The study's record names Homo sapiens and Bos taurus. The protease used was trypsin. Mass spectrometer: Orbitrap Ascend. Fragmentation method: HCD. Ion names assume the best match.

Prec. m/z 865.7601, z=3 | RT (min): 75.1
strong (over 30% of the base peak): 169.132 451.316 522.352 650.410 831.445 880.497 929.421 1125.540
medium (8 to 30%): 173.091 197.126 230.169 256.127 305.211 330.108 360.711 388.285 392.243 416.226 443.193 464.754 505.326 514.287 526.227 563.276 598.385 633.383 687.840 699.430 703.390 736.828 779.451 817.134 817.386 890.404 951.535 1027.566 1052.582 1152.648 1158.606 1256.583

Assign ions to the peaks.
y1 +K[TMTpro] (451.316); y2 +A (522.352); y3 +Q (650.410); y4 +E (779.451); y5 +T (880.497); y6 +A (951.535); y7 +T (1052.582); b1 +[TMTpro]-S (392.243); b2 +L (505.326); b5 +S[Phospho]EQ (929.421); b7 +PV (1125.540); b8 +M (1256.583); y3-NH3 (633.383); b4-H3PO4 (703.390); b5-H3PO4 (831.445); b7-H3PO4 (1027.566); b8-H3PO4 (1158.606); internal PV-CO (169.132); internal TA (173.091); internal PV (197.126); internal PVMD (443.193); cleaved tag (305.211)

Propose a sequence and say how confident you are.
[TMTpro]-SLS[Phospho]EQPVMDTATATEQAK[TMTpro]
Estimated probability: 99%